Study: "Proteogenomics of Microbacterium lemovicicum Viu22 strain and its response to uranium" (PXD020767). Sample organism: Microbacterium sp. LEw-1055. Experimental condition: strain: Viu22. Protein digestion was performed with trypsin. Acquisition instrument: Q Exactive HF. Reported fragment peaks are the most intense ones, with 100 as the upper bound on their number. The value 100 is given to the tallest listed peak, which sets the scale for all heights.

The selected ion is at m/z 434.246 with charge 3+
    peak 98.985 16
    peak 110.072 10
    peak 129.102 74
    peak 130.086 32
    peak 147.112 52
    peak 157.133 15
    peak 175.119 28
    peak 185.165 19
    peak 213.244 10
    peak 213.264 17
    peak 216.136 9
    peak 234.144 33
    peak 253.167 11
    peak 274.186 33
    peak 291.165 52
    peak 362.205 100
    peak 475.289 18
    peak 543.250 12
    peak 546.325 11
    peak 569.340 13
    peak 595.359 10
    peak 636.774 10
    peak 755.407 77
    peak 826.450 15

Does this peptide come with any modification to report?
None to report.

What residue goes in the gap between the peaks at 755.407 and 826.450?
The interval measures 71.043 and matches alanine (A), residue mass 71.037.

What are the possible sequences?
LVRAEADALAGSK [high]

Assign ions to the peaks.
mz,ion
129.102,y1-H2O
130.086,y1-NH3
147.112,y1
185.165,a2
216.136,y2-H2O
234.144,y2
291.165,y3
362.205,y4
475.289,y5
546.325,y6
569.340,b5
755.407,b7
826.450,b8

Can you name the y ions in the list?
y1, y2, y3, y4, y5 and y6.